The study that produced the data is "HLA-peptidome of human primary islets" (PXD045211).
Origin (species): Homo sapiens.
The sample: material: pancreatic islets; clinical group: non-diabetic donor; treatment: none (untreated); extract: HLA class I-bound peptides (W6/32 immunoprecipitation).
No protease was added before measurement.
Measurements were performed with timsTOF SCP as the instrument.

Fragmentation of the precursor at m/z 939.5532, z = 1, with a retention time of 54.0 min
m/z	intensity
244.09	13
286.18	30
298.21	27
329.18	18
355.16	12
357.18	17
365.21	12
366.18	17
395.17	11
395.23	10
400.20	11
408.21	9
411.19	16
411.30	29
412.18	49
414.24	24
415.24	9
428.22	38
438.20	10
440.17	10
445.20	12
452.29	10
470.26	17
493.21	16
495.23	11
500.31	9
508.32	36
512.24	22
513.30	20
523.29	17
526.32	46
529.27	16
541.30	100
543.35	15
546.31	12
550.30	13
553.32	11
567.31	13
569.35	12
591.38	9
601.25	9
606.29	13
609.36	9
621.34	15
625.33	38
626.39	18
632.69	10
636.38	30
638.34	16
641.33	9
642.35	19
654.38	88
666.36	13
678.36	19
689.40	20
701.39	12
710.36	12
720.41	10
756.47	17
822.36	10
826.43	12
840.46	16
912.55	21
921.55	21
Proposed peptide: ALLLDQPAV
Confidence in the match: 99%
Other possibilities: none
Mods: none
Formula: C43H74N10O13
Calculated monoisotopic mass: 938.5437 Da
Matched intensity: 43%
Bond coverage: 4 of 8
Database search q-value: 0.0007
Source protein: POLG alternative reading frame (POLGARF, A0A3B3IS91)
Measured neutral mass: 938.546 Da
Marked peaks: 286.18 y3; 298.21 b3; 357.18 LDQ internal; 411.30 b4; 412.18 DQPA internal; 414.24 y4; 470.26 LLDQ internal; 508.32 b5-H2O; 512.24 y5-NH3; 526.32 b5; 529.27 y5; 625.33 y6-NH3; 626.39 a6; 636.38 b6-H2O; 642.35 y6; 654.38 b6; 921.55 precursor-H2O